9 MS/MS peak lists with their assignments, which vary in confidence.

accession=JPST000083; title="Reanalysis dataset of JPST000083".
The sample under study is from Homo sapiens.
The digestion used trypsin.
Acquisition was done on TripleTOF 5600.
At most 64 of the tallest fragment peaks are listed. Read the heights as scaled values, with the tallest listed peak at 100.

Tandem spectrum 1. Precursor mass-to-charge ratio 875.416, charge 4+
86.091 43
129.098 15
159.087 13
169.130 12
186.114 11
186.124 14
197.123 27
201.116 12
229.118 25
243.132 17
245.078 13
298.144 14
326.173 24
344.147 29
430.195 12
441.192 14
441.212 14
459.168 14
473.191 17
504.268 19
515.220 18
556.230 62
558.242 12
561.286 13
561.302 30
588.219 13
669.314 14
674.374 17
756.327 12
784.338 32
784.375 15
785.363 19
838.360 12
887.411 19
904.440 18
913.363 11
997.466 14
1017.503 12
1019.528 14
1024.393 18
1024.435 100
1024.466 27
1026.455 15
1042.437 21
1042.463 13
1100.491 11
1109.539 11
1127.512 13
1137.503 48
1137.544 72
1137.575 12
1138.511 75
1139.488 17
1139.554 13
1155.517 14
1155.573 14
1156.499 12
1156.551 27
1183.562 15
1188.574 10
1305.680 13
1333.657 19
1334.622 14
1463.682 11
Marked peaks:
556.23  internal-PVEDD
1137.50  b10-H2O
344.15  internal-VED
326.17  internal-PVE
1042.44  b9
504.27  y4
887.41  y8-NH3
904.44  y8
1024.39  b9-H2O
473.19  internal-EDDI
243.13  y2-H2O
674.37  y6
1026.46  b18²⁺
669.31  internal-PVEDDI
1155.52  b10
1334.62  b12-NH3
1127.51  b20²⁺
561.29  y5
430.20  internal-GKDE
1017.50  y9
838.36  b7-H2O
913.36  b8
Ranking:
  EPWDGRDGELPVEDDIDLSDVELDDLGKDEL (90%)
Intensity explained: 33%; Cleavages seen: 10 of 30; Protein: Protein disulfide-isomerase A6 (PDIA6, Q15084)

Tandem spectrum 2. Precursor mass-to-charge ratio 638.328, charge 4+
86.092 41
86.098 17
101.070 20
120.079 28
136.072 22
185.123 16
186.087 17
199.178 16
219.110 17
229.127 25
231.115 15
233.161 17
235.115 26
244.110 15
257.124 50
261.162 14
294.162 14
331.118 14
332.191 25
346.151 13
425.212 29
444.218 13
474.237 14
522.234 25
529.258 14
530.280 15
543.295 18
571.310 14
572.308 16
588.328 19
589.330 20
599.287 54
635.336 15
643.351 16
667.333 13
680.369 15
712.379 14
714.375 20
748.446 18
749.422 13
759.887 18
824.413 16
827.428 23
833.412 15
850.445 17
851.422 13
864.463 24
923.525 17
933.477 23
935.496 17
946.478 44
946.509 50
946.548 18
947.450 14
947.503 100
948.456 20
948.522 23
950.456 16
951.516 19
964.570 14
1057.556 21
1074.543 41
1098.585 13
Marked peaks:
599.29  y5
257.12  b3
946.48  y8
1074.54  y9
425.21  y3
120.08  imm F
229.13  a3
101.07  imm Q
86.10  imm L/I
186.09  b2
529.26  y9-NH3²⁺
Ranking:
  NAALFALGQFSENLQPHISSYSR (90%)
Intensity explained: 25%; Cleavages seen: 6 of 22; Protein: Importin-4 (IPO4, Q8TEX9)

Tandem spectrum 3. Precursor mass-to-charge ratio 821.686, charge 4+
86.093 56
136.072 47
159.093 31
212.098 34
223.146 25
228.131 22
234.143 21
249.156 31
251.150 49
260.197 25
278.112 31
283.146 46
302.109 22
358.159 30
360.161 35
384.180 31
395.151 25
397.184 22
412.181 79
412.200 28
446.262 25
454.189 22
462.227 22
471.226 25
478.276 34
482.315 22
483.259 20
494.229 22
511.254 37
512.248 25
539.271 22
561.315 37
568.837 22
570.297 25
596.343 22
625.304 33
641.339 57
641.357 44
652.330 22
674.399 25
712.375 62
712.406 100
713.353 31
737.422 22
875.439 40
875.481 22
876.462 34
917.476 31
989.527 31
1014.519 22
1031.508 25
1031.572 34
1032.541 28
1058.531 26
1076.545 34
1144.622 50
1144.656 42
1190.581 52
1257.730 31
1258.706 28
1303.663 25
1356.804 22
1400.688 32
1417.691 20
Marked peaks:
412.18  internal-PNAE
712.38  b6
641.34  b5
1190.58  b10
1144.62  y9
251.15  b2
875.44  b7
511.25  internal-PNAEV
478.28  b4
159.09  imm W
917.48  y7
358.16  internal-EID
674.40  y5
1303.66  b11
260.20  y2
1031.51  y8
652.33  b11²⁺
1417.69  b12
Ranking:
  HLLNYAYNSNINVPNAEVLLNNEIDWLK (90%)
Intensity explained: 33%; Cleavages seen: 13 of 27; Protein: Ubiquitin carboxyl-terminal hydrolase 9X (USP9X, Q93008)

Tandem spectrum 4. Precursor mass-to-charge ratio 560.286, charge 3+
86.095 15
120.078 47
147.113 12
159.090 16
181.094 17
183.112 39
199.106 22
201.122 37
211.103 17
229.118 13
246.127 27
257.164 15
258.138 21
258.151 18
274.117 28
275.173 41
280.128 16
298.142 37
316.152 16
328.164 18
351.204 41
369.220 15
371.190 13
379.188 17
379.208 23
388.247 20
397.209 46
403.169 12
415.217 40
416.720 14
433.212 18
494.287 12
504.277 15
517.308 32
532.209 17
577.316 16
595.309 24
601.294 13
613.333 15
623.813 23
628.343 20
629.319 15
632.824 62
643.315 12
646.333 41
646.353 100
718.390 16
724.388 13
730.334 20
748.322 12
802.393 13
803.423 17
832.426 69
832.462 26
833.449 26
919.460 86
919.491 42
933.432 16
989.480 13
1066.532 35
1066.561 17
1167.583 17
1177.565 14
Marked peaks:
919.46  y7
832.43  y6
632.82  y10²⁺
397.21  b4-H2O
275.17  y2
646.33  y5
415.22  b4
201.12  a2
298.14  b3-H2O
1066.53  y8
517.31  y4
595.31  b6-H2O
623.81  y10-H2O²⁺
628.34  y5-H2O
433.21  internal-PTFS
258.15  y2-NH3
532.21  internal-SWEE
1167.58  y9
159.09  imm W
316.15  b3
257.16  y2-H2O
613.33  b6
86.10  imm L/I
629.32  y5-NH3
416.72  y6²⁺
229.12  b2
147.11  y1
Ranking:
  EVSVPTFSWEEIQK (99%)
Intensity explained: 50%; Cleavages seen: 11 of 13; Protein: Acyl-CoA 6-desaturase (FADS2, O95864)

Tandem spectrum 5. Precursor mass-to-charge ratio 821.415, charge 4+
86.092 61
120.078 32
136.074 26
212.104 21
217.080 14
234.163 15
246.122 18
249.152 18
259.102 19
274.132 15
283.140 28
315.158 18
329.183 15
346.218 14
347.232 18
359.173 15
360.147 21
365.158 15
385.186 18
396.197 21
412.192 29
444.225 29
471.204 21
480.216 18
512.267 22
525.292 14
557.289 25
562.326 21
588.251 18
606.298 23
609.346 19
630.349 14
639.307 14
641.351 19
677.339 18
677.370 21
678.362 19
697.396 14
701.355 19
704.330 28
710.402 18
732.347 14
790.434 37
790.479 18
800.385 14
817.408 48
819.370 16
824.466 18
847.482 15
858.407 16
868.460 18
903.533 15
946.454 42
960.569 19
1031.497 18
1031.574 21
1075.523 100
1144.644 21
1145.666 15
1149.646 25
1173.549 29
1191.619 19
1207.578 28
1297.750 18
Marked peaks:
817.41  b7
946.45  b8
790.43  y7
120.08  imm F
704.33  b6
562.33  y5
347.23  y3
677.34  y6
903.53  y8
800.39  b7-NH3
Ranking:
  KTTDEELEEMLESGNPAIFTSGIIDSQISK (60%)

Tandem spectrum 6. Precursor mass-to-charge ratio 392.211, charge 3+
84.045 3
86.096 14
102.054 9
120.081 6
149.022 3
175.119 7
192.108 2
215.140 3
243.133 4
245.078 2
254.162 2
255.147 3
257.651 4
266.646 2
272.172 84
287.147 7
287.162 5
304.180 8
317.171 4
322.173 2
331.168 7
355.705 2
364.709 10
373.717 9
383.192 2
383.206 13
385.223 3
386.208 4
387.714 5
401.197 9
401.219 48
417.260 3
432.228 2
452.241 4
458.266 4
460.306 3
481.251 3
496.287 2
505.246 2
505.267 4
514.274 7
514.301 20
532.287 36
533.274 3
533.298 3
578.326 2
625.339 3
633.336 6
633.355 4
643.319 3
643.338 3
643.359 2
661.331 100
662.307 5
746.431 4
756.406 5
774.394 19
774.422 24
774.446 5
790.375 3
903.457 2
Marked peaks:
661.33  b5
272.17  y2
401.22  y3
532.29  b4
774.42  b6
514.30  y4
86.10  imm L/I
383.21  y3-H2O
102.05  imm E
304.18  b2
514.27  y8²⁺
331.17  b5²⁺
175.12  y1
287.15  b2-NH3
633.34  a5
120.08  imm F
756.41  b6-H2O
387.71  b6²⁺
243.13  internal-EL
257.65  y4²⁺
505.27  y8-H2O²⁺
386.21  parent-H2O³⁺
255.15  y2-NH3
417.26  b3
643.32  b5-H2O
643.34  y5
625.34  y5-H2O
84.05  imm E-H2O
215.14  internal-EL-CO
245.08  internal-DE
266.65  b4²⁺
903.46  b7
192.11  y3-H2O²⁺
496.29  y4-H2O
254.16  y2-H2O
322.17  y5²⁺
Ranking:
  FRIDELEPR (99%)
Intensity explained: 80%; Cleavages seen: 8 of 8; Protein: Neutral alpha-glucosidase AB (GANAB, Q14697)

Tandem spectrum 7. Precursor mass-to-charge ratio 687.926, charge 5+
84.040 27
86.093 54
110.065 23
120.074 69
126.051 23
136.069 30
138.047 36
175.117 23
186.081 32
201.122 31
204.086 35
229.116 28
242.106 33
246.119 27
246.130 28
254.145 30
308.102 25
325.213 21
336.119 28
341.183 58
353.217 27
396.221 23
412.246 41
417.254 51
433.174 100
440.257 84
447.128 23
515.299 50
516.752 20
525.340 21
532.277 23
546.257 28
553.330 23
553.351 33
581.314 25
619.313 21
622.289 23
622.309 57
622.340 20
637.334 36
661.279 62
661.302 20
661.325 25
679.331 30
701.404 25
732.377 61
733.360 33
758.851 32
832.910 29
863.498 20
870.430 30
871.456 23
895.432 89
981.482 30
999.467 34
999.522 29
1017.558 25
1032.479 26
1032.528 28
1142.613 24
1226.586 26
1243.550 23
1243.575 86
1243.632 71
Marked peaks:
433.17  internal-PGYD
895.43  y7
1243.58  y10
440.26  b5
341.18  b4
417.25  y3
999.47  b10
758.85  y12²⁺
870.43  b9
336.12  internal-GYD
546.26  internal-PGYDL
1032.48  y8
661.33  y5
175.12  y1
532.28  y4
553.33  b6
622.29  y10²⁺
525.34  a6
516.75  y8²⁺
Ranking:
  SPGVVISDDEPGYDLDLFC[Carbamidomethyl]IPNHYAEDLER (90%)
Intensity explained: 35%; Cleavages seen: 13 of 29; Protein: Hypoxanthine-guanine phosphoribosyltransferase (HPRT1, P00492)

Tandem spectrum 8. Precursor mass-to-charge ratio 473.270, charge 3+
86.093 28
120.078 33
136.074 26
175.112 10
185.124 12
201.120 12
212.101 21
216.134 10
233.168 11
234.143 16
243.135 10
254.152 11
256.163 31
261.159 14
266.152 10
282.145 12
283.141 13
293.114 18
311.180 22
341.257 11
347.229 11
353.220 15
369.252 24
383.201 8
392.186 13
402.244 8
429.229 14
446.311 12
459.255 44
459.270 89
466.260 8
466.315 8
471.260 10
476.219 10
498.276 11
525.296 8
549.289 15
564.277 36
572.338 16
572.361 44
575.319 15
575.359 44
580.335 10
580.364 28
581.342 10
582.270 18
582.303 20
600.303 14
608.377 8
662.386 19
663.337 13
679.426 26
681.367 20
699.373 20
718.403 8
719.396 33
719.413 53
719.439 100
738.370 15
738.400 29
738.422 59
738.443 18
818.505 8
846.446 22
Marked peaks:
459.27  y4
719.41  y6
572.36  y5
120.08  imm F
846.45  b8
681.37  b7-H2O
699.37  b7
582.30  b6-H2O
600.30  b6
282.15  b3-H2O
402.24  y3
818.51  y7
Ranking:
  EGIAQTVFLGLNR (90%)
Intensity explained: 25%; Cleavages seen: 5 of 12; Protein: Glutathione synthetase (GSS, P48637)

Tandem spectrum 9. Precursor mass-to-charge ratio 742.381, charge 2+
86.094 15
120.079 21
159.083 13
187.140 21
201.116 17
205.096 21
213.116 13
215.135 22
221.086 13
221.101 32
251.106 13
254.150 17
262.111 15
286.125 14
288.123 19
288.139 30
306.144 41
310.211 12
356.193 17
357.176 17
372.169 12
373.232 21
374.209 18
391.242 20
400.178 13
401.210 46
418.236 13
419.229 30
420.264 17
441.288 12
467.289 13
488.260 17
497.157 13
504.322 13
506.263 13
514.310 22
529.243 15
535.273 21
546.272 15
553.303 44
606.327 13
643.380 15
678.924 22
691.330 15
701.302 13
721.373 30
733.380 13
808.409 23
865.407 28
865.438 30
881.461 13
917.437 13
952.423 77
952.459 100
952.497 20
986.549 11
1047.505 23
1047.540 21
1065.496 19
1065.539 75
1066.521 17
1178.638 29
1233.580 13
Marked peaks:
952.42  y9
1065.54  y10
306.14  b3
419.23  b4
288.14  b3-H2O
865.41  y8
1047.51  y10-H2O
514.31  b5-H2O
120.08  imm F
205.10  b2
535.27  y5
86.09  imm L/I
733.38  parent-H2O²⁺
Ranking:
  FGTLLSGSWDTTAK (90%)
Intensity explained: 30%; Cleavages seen: 6 of 13; Protein: Phospholipase A-2-activating protein (PLAA, Q9Y263)